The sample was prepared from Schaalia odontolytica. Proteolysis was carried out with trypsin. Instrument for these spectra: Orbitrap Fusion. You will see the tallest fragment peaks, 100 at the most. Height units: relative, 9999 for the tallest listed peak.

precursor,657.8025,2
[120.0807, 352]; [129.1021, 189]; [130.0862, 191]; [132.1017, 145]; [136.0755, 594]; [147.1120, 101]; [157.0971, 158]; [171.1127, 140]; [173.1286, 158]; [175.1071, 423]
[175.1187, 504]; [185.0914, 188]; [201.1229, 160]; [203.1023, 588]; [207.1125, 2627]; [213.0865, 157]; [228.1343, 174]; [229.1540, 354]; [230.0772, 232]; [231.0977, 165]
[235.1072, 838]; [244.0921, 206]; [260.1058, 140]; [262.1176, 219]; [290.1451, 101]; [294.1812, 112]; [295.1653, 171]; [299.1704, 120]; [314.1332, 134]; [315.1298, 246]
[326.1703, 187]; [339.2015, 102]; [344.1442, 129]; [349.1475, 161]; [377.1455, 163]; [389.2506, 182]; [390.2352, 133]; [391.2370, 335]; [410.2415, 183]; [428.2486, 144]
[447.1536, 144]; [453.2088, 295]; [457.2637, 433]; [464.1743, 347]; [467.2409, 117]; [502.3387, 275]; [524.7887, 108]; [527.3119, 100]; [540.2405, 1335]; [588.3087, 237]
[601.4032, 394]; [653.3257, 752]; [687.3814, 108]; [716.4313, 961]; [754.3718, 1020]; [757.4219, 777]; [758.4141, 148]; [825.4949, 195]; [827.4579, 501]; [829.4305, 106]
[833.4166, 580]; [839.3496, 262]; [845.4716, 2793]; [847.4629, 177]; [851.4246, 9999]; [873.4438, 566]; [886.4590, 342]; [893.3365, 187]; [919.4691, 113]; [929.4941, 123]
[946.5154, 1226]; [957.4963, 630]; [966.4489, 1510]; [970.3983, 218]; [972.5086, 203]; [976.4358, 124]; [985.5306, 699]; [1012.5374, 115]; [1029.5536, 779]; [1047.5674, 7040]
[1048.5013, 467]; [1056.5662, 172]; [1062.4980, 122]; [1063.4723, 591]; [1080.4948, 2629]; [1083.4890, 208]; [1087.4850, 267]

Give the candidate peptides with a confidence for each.
SFNDPTLSYDR
Estimated probability: 0.99

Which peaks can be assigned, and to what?
mz,ion
120.0807,immonium F
136.0755,immonium Y
173.1286,internal LS-CO
175.1187,y1
185.0914,internal DP-CO
201.1229,internal LS
207.1125,a2
213.0865,internal DP
230.0772,internal ND
235.1072,b2
262.1176,internal FN
290.1451,y2
314.1332,internal DPT
349.1475,b3
377.1455,internal FND
447.1536,b4-NH3
453.2088,y3
464.1743,b4
540.2405,y4
653.3257,y5
754.3718,y6
833.4166,y7-H2O
851.4246,y7
966.4489,y8
1063.4723,y9-NH3
1080.4948,y9

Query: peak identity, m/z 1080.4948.
Peak m/z 1080.4948 -> y9: the last 9 residues (NDPTLSYDR), charge 1+.